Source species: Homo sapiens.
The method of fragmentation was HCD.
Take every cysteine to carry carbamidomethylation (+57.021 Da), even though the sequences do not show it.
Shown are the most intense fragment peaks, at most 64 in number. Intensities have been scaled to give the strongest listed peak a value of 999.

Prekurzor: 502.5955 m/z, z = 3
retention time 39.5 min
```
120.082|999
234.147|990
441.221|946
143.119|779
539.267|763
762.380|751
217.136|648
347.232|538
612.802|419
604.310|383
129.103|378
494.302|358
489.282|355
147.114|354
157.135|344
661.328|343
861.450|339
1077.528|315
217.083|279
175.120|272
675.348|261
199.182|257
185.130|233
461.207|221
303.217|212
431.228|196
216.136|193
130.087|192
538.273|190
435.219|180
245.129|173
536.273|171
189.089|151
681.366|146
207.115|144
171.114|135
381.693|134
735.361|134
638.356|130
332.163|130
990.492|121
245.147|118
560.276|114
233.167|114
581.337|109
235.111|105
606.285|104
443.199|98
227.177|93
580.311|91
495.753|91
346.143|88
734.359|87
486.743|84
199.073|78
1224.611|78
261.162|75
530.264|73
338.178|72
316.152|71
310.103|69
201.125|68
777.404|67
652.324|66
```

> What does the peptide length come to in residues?
14 residues.

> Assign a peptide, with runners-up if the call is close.
LAPFSEVSADGEKR (prob. 0.99)

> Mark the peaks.
120.082 imm. F, 441.221 y12^3, 539.267 y10^2, 762.380 y7, 217.136 int PF-28, 612.802 y11^2, 604.310 y5, 489.282 y4, 157.135 a2, 661.328 y12^2, 861.450 y8, 1077.528 y10, 217.083 int SE, 175.120 y1, 675.348 y6, 185.130 b2, 461.207 int PFSE, 303.217 y2, 431.228 y8^2, 245.129 int PF, 189.089 int SE-28, 207.115 int FS-28, 381.693 y7^2, 332.163 int PFS, 990.492 y9, 245.147 y4^2, 560.276 int PFSEV, 235.111 int FS, 495.753 y9^2, 486.743 y9-18^2, 199.073 int SE-18, 530.264 y10-18^2, 338.178 y6^2, 316.152 int SEV, 652.324 y12-18^2